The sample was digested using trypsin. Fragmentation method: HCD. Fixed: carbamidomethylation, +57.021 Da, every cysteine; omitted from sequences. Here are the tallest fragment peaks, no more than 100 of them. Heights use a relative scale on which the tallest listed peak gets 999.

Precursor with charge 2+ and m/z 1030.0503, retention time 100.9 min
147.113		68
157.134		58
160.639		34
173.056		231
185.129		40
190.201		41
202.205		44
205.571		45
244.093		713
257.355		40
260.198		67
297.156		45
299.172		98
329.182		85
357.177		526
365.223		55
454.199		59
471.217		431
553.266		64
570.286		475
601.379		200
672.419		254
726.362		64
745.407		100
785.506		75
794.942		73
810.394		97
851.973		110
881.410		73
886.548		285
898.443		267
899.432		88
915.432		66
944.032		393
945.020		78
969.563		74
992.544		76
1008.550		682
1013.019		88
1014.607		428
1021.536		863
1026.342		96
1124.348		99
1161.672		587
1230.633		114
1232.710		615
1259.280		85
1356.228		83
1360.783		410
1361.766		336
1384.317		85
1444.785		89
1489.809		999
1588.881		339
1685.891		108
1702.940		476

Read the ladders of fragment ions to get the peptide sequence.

Taking the precursor at m/z 1030.0503 with its charge of 2+, we get a neutral mass of 2058.086 Da.

Reading the y ions from the C-terminus, with water plus a proton (19.018) as the start:
y1 147.113: +128.095 = K
y2 260.198: +113.085 = L/I
y? 601.379: +341.181 = a gap, left open
y? 672.419: +71.040 = A
y? 785.506: +113.087 = L/I
y? 886.548: +101.042 = T
y? 1014.607: +128.059 = Q
y? 1161.672: +147.065 = F
y? 1232.710: +71.038 = A
y? 1360.783: +128.073 = Q
y? 1489.809: +129.026 = E
y? 1588.881: +99.072 = V
y? 1702.940: +114.059 = N
End of the y ladder to MH+: 356.15 = a gap, left open

The b ions, taken from the N-terminus, build up from a proton (1.007):
b? 173.056: +172.049 = perhaps D + G (order unknown)
b? 244.093: +71.037 = A
b? 357.177: +113.084 = L/I
b? 471.217: +114.040 = N
b? 570.286: +99.069 = V
b? 898.443: +328.157 = a gap, left open

Together the steps give (172.049 Da)ALNVEQAFQTLA(341.181 Da)LK, with each open stretch written as its mass. Any L could be I.

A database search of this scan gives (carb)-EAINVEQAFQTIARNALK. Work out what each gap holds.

172.049: (carb)-E, 172.048 by calculation
341.181: RNA, 341.181 by calculation
Whole peptide: calculated 2058.086 Da, measured 2058.086.

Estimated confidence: almost certain
Assignments: {"147.113": "y1", "157.134": "internal-AI-CO", "173.056": "b1", "185.129": "internal-AI", "244.093": "b2", "260.198": "y2", "299.172": "internal-AIN", "329.182": "a3", "357.177": "b3", "454.199": "b4-NH3", "471.217": "b4", "553.266": "b5-NH3", "570.286": "b5", "601.379": "y5", "672.419": "y6", "745.407": "y13(2+)", "785.506": "y7", "794.942": "y14(2+)", "851.973": "y15(2+)", "881.410": "b8-NH3", "886.548": "y8", "898.443": "b8", "944.032": "y17(2+)", "1014.607": "y9", "1021.536": "precursor-NH3(2+)", "1161.672": "y10", "1232.710": "y11", "1360.783": "y12", "1489.809": "y13", "1588.881": "y14", "1685.891": "y15-NH3", "1702.940": "y15"}